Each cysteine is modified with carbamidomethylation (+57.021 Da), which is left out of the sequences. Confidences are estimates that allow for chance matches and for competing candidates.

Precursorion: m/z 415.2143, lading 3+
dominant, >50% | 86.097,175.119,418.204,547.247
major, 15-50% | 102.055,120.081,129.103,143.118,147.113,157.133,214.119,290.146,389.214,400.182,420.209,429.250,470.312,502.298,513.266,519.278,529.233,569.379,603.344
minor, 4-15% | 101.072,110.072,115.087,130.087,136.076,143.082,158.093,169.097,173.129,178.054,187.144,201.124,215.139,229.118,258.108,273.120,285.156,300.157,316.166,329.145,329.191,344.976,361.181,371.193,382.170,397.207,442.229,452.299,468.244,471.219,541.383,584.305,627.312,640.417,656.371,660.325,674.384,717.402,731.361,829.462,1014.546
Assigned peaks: y1+ +R 175.119, y2+ +D 290.146, y3+ +A 361.181, y4+ +G 418.204, y5+ +E 547.247, y6+ +L 660.325, y7+ +A 731.361, b2+ +LD 229.118, b3+ +A 300.157, b4+ +A 371.193, b5+ +A 442.229, b6+ +A 513.266, b7+ +A 584.305, y1-NH3+ 158.093, y2-NH3+ 273.120, y5-H2O+ 529.233, a2+ 201.124, int(AA-CO) 115.087, int(AA) 143.082, int(AAA) 214.119, int(DAA) 258.108, int(AAAA) 285.156, int(DAAA) 329.145, imm L/I 86.097, imm E 102.055
Candidate: LDAAAAALEGADR (0.99)
PTMs: none; Molecular formula: C51H86N16O20; Calculated mass: 1242.6204 Da; Precursor error: +0.5 ppm; Explained intensity: 50%; Bond coverage: 11 of 12; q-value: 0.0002; Species: Verticillium dahliae; Residues the ladder does not order: L1-D2

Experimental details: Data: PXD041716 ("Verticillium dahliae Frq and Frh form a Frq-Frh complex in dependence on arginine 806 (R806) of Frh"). The sample originates from Verticillium dahliae JR2. Recorded for this sample: strain: JR2; material: mycelium; medium: simulated xylem medium; time: 2 days; extract: GFP pull-down eluate. The peptides result from digestion with trypsin. Source instrument: Q Exactive HF. These are deconvoluted peaks, so an ion of higher charge, the precursor included, can appear at its 1+ m/z.